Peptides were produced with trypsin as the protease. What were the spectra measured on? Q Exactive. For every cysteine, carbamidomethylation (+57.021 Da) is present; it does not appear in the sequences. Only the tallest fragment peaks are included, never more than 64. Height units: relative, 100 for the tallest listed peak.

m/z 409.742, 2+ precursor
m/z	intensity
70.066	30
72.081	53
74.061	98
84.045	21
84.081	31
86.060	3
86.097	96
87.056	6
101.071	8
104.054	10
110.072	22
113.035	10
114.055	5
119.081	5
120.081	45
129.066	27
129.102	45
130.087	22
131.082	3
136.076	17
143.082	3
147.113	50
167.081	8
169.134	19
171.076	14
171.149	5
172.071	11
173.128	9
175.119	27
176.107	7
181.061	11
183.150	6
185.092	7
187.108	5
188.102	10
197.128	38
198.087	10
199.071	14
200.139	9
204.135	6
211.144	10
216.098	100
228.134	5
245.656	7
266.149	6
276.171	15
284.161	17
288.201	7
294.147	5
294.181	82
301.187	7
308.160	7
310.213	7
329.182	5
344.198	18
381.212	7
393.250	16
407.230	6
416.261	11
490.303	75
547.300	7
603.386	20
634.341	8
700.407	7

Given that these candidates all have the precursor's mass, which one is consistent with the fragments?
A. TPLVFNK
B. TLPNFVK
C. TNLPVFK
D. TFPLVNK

Answer: C (TNLPVFK). Matched b and y ion counts: 1 for A, 2 for B, 8 for C and 1 for D.

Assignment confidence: secure, 99%
Marked peaks: 147.113 [y1+ +K]; 294.181 [y2+ +F]; 393.250 [y3+ +V]; 490.303 [y4+ +P]; 245.656 [y4++]; 603.386 [y5+ +L]; 216.098 [b2+ +TN]; 329.182 [b3+ +L]; 129.102 [y1-H2O+]; 130.087 [y1-NH3+]; 276.171 [y2-H2O+]; 700.407 [y6-NH3+]; 198.087 [b2-H2O+]; 199.071 [b2-NH3+]; 74.061 [a1+]; 188.102 [a2+]; 301.187 [a3+]; 169.134 [internal PV-CO]; 183.150 [internal LP-CO]; 197.128 [internal PV]; 200.139 [internal NL-CO]; 211.144 [internal LP]; 228.134 [internal NL]; 310.213 [internal LPV]; 344.198 [internal PVF]; 70.066 [P immonium]; 72.081 [V immonium]; 84.081 [K-NH3 immonium]; 86.097 [L/I immonium]; 87.056 [N immonium]; 120.081 [F immonium]